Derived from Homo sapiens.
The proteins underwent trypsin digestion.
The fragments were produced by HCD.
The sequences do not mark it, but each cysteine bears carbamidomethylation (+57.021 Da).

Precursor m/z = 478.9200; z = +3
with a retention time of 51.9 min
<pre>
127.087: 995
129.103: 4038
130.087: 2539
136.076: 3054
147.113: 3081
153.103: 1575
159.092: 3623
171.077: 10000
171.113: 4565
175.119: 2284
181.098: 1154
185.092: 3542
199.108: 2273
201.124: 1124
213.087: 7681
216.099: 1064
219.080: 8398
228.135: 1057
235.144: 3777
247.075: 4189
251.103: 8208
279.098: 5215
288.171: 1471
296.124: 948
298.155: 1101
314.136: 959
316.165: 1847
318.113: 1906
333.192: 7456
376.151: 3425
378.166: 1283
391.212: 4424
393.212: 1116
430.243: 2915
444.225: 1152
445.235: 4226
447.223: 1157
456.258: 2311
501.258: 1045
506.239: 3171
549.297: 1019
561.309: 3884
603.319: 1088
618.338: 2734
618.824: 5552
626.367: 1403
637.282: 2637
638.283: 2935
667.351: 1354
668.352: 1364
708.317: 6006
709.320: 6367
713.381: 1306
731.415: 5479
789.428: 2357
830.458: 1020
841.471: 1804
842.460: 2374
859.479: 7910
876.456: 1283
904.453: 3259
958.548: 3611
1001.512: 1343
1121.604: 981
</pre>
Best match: TPDYVQIREWK
Certainty: very strong
Modified residues: none
Chemical formula: C66H99N17O19
Monoisotopic mass: 1433.7303 Da
Mass error: +5.5 ppm
Matched intensity: 43%
Bond coverage: 9 of 10
Neutral mass: 1433.738 Da
Matched peaks: 147.113 -> y1 +K, 333.192 -> y2 +W, 618.338 -> y4 +RE, 731.415 -> y5 +I, 859.479 -> y6 +Q, 430.243 -> y6++, 958.548 -> y7 +V, 1121.604 -> y8 +Y, 561.309 -> y8++, 618.824 -> y9++ +D, 667.351 -> y10++ +P, 445.235 -> y10+++, 199.108 -> b2 +TP, 314.136 -> b3 +D, 129.103 -> y1-H2O, 130.087 -> y1-NH3, 316.165 -> y2-NH3, 444.225 -> y3-H2O, 841.471 -> y6-H2O, 842.460 -> y6-NH3, 181.098 -> b2-H2O, 296.124 -> b3-H2O, 171.113 -> a2, 376.151 -> PDY internal, 378.166 -> DYV internal, 136.076 -> immonium Y, 159.092 -> immonium W